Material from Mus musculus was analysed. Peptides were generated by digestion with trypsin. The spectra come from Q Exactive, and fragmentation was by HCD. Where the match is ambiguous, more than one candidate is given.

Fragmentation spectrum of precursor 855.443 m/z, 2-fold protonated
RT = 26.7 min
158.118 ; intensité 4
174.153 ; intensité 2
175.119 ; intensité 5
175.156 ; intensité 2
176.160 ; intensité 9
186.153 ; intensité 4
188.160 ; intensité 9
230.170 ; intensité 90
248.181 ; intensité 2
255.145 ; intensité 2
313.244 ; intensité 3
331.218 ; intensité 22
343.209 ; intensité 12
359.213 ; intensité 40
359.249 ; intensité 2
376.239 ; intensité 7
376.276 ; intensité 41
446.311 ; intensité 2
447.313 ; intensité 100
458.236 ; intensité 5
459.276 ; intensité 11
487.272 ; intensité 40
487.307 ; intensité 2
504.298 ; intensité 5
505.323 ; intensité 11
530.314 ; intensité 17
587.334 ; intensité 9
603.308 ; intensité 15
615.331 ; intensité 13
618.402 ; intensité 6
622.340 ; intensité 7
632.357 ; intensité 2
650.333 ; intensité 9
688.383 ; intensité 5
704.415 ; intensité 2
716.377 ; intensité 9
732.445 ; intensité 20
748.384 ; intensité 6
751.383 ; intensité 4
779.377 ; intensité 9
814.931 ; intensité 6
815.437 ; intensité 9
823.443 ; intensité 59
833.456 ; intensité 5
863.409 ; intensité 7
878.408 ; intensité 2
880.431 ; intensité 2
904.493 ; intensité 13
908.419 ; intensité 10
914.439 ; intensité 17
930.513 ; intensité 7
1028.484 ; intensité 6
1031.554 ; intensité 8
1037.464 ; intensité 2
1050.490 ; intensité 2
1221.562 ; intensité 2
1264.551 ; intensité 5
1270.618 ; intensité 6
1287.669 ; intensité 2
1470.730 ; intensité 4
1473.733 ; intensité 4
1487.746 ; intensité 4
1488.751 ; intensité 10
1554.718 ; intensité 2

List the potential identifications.
  [+229.1629]-EQQTM[+15.9949]DNLEK[+229.1629] (prob. 99%)

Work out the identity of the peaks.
{"y1": 376.276, "y2": 505.323, "y3": 618.402, "y4": 732.445, "b1": 359.213, "b2": 487.272, "b3": 615.331, "b4": 716.377, "b5": 863.409, "y1-NH3": 359.249, "y2-H2O": 487.307, "y6-CH4SO": 930.513, "y7-CH4SO": 1031.554, "y8-H2O++": 603.308, "y9-CH4SO": 1287.669, "b6-CH4SO": 914.439, "b7-CH4SO": 1028.484, "b9-CH4SO": 1270.618, "a1": 331.218, "a2": 459.276, "a3": 587.334, "a4": 688.383, "p-CH4SO++": 823.443, "tag ion": 230.170}

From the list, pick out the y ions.
y1, y2, y3 and y4.

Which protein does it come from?
Tripartite motif-containing 55 (Trim55, G3X8Y1), residues 13 to 22.

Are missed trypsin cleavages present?
Count: 0.